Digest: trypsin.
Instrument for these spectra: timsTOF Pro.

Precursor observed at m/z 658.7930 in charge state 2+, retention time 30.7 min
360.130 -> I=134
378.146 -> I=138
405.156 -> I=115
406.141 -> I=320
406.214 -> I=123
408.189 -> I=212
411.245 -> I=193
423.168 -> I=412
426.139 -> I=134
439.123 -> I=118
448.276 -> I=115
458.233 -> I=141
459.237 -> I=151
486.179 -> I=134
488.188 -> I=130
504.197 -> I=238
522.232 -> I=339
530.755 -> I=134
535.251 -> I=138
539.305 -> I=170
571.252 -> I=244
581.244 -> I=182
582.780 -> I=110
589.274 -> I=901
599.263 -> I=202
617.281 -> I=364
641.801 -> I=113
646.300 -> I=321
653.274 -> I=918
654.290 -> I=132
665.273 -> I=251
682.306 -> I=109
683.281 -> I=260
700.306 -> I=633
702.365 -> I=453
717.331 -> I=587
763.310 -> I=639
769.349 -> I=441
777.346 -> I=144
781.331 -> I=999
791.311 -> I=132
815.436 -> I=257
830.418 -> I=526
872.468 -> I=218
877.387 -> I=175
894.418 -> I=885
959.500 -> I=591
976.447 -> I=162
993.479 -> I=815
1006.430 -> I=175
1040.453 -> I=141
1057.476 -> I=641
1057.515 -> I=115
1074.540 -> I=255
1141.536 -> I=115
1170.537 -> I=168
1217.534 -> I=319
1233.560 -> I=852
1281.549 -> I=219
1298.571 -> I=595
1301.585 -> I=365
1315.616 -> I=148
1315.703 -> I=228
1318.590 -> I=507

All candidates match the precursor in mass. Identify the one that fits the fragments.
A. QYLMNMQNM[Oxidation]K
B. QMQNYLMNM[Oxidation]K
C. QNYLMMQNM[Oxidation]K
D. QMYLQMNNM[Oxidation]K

Answer: D (QMYLQMNNM[Oxidation]K). Ion matches (b and y): 2 for A, 3 for B, 2 for C and 7 for D.

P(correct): 0.99
Assigned peaks: 360.130 internal MNN | 405.156 b_3-H2O | 406.141 b_3-NH3 | 408.189 y_3 | 423.168 b_3 | 458.233 y_4-CH4SO | 488.188 internal QMNN | 522.232 y_4 | 589.274 y_5-CH4SO | 646.300 b_5-H2O | 653.274 y_5 | 717.331 y_6-CH4SO | 777.346 b_6-H2O | 781.331 y_6 | 830.418 y_7-CH4SO | 877.387 y_7-NH3 | 894.418 y_7 | 993.479 y_8-CH4SO | 1040.453 y_8-NH3 | 1057.476 y_8